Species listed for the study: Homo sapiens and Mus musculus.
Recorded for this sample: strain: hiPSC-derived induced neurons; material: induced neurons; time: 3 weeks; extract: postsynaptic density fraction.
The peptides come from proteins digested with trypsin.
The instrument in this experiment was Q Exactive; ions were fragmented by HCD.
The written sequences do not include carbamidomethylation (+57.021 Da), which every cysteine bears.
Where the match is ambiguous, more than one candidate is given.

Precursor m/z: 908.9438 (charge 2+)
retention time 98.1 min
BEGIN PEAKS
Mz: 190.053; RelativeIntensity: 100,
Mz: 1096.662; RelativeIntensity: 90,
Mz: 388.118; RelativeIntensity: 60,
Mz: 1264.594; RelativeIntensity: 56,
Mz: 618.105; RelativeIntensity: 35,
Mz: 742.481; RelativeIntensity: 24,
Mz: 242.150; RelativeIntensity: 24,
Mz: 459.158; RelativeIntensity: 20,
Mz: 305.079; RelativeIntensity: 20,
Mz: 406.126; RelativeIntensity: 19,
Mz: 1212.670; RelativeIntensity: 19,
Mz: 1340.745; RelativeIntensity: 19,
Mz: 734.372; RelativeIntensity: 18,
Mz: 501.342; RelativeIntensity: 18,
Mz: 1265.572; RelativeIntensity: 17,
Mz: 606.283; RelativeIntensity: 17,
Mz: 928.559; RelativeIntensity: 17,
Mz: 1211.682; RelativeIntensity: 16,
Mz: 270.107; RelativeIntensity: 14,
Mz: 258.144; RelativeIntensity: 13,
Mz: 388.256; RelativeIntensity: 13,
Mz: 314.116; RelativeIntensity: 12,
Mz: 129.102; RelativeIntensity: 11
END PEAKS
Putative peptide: (+42.01)-M(+15.99)DTAEDPAWLQLLQK
Estimated confidence: very strong, 99%
Other contenders: none
Chemical formula: C80H125N19O27S
Calculated mass: 1815.8713 Da
Precursor mass error: +1.0 ppm
Backbone bonds with an ion: 10 of 14
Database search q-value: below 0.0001
Residues the ladder does not order: P7-A8, L10-Q11, L13-K15
Ions assigned:
388.256: y3+
501.342: y4+
742.481: y6+
928.559: y7+
1096.662: y9+
1211.682: y10+
1340.745: y11+
190.053: b1+
305.079: b2+
406.126: b3+
129.102: y1-H2O+
258.144: y2-NH3+
388.118: b3-H2O+
459.158: b4-H2O+
242.150: LQ internal